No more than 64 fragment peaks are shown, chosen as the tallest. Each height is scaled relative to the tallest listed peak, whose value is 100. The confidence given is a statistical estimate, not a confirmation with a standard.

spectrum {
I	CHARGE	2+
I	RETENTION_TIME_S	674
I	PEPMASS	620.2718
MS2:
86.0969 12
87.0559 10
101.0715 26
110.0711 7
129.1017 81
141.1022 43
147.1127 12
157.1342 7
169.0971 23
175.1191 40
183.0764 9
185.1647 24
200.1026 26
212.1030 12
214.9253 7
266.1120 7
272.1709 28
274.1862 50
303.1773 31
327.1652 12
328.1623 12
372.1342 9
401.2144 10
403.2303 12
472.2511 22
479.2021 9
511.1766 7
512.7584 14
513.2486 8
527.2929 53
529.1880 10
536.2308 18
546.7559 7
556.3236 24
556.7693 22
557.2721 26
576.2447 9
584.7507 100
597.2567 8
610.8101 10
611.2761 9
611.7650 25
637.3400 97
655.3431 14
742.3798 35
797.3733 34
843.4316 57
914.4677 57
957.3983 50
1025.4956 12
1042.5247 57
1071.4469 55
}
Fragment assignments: 175.1191 y1; 274.1862 y2; 403.2303 y3; 637.3400 y5; 797.3733 y6; 957.3983 y7; 479.2021 y7^2; 1071.4469 y8; 536.2308 y8^2; 584.7507 y9^2; 169.0971 b2; 576.2447 y9-NH3^2; 266.1120 b3-NH3; 141.1022 a2; 611.7650 p-NH3^2; 212.1030 int PN; 372.1342 int PNC(+57.02); 87.0559 imm. N; 110.0711 imm. H
Peptide call: APNC(+57.02)C(+57.02)PHEVR - high, 99%
Calculated mass: 1238.5285 Da
Mass error: +0.5 ppm
Cleavages seen: 8 of 9
Precursor neutral mass: 1238.529 Da

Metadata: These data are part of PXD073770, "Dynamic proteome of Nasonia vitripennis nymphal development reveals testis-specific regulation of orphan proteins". In terms of species, the sample is from Nasonia vitripennis. Proteins were subjected to digestion with trypsin. The measurements were made on Q Exactive HF.